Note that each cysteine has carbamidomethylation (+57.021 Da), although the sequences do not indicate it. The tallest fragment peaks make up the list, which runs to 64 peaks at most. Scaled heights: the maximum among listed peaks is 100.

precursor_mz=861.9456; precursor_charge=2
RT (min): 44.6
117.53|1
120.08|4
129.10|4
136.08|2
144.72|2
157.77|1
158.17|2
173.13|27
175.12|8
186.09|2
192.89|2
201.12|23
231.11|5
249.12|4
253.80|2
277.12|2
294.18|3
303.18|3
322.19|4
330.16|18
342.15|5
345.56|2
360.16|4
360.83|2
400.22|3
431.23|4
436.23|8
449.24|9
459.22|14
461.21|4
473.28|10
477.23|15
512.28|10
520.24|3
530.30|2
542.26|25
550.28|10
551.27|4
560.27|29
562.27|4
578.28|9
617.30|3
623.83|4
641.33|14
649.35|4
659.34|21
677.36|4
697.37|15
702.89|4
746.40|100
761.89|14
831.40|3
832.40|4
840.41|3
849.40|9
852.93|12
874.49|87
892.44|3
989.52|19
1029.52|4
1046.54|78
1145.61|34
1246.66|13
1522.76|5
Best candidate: TVEFTVGDKPVNNFR
Chance of being right: 0.99
Modifications: none
Chemical formula: C77H119N21O24
Theoretical neutral mass: 1721.8737 Da
Precursor mass error: +1.7 ppm
Bonds covered: 13 of 14
Species: Homo sapiens
Ion assignments:
746.40	y6
874.49	y7
1046.54	y9
1145.61	y10
560.27	b5-H2O
173.13	a2
201.12	b2
659.34	b6-H2O
989.52	y8
330.16	b3
697.37	y12++
477.23	b4
761.89	y13++
459.22	b4-H2O
1246.66	y11
852.93	prec-H2O++
550.28	y4
578.28	b5
849.40	b8
449.24	a4
175.12	y1
436.23	y3
231.11	internal FT-H2O
1522.76	y13
649.35	y5
249.12	internal FT
1029.52	y9-NH3
677.36	b6
120.08	imm(F)
623.83	y11++
322.19	y2
831.40	b8-H2O
400.22	internal VGDK
277.12	internal EF

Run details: Source organism: Homo sapiens. Precursor fragmentation: HCD.